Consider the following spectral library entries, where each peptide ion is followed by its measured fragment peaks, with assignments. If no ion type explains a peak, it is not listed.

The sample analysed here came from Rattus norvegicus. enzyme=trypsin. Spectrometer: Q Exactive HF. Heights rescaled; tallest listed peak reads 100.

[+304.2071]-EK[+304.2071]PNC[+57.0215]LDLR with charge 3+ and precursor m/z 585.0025
158.092 5 y1-NH3
175.119 24 y1
271.176 8 y2-NH3
288.203 100 y2
305.214 7 tag ion
434.256 8 b1
600.244 4 int PNC[+57.0215]LD
773.360 3 y6-NH3
866.558 10 b2
887.439 19 y7
1077.655 5 b4
1237.685 5 b5
1319.740 4 y8
1465.797 17 b7
1752.986 13 precursor
Estimated confidence: 99%

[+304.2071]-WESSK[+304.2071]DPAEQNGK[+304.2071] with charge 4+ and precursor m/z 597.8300
141.102 6 int PA-CO
169.097 8 int PA
298.140 7 int PAE
305.214 17 tag ion
451.320 11 y1
463.299 4 a1
491.295 14 b1
508.341 36 y2
548.336 7 int K[+304.2071]D
605.358 12 y3-NH3
620.336 16 b2
622.385 26 y3
635.370 9 int SK[+304.2071]D
707.368 5 b3
722.400 7 int SSK[+304.2071]D
732.432 5 y4-H2O
733.417 12 y4-NH3
750.443 6 y4
862.457 4 y5-NH3
1198.708 5 a5
1226.702 18 b5
1323.719 22 b6-H2O
1341.729 100 b6
1438.781 5 b7
1481.825 10 a8
1509.819 27 b8
1610.866 5 a9
1638.860 14 b9
Estimated confidence: 99%

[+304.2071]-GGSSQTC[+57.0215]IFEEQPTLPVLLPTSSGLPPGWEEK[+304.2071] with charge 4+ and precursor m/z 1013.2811
120.081 7 imm F
159.092 6 imm W
169.134 6 int PV-CO
181.097 6 int PT-H2O
197.128 8 int PV
199.108 4 int PT
277.118 6 int FE
310.213 13 int LPV
423.297 5 int LPVL
451.320 13 y1
506.290 4 b3
580.363 7 y2
593.322 4 b4
709.406 9 y3
721.381 12 b5
804.417 9 b6-H2O
822.428 13 b6
895.486 4 y4
952.508 9 y5
954.462 4 a7
964.449 6 b7-H2O
982.460 21 b7
1049.561 23 y6
1067.549 5 a8
1095.543 24 b8
1146.612 100 y7
1242.611 12 b9
1371.655 8 b10
1500.698 7 b11
1628.756 8 b12
Estimated confidence: 99%

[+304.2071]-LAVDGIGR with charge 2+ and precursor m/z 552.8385
158.092 6 y1-NH3
175.119 15 y1
215.114 8 y2-NH3
305.214 13 tag ion
390.304 5 a1
402.246 85 y4
418.298 12 b1
489.335 10 b2
687.378 9 y7
703.431 20 b4
760.453 18 b5
1104.669 100 precursor
Estimated confidence: 99%

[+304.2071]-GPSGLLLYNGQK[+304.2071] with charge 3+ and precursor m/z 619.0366
136.076 30 imm Y
172.071 2 int NG
278.114 3 int YN
305.214 6 tag ion
335.135 4 int YNG
362.236 5 b1
451.320 32 y1
528.309 2 b3-H2O
546.321 3 b3
562.351 6 y2-NH3
579.378 6 y2
585.331 5 b4-H2O
603.342 48 b4
636.400 23 y3
688.431 16 a5
716.426 100 b5
733.416 9 y4-NH3
750.443 19 y4
801.515 7 a6
829.510 68 b6
896.479 10 y5-NH3
913.506 11 y5
914.600 2 a7
942.594 17 b7
1009.565 3 y6-NH3
1026.590 2 y6
Estimated confidence: 99%

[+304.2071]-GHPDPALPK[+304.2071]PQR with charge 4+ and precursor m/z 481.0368
110.071 25 imm H
141.102 8 int PA-CO
169.097 15 int PA
175.119 6 y1
185.092 9 int PD-CO
213.087 17 int PD
282.181 4 int PAL
305.215 4 tag ion
362.236 28 b1
381.177 3 int PDPA
383.204 4 y3-NH3
400.230 7 y3
471.300 24 a2
499.295 56 b2
530.362 5 int PK[+304.2071]
711.375 45 b4
808.427 3 b5
879.464 7 b6
912.559 4 y5-NH3
929.585 52 y5
1042.669 15 y6
1113.707 16 y7
1210.759 100 y8
1325.788 9 y9
1422.840 8 y10
1921.122 4 precursor
Estimated confidence: 99%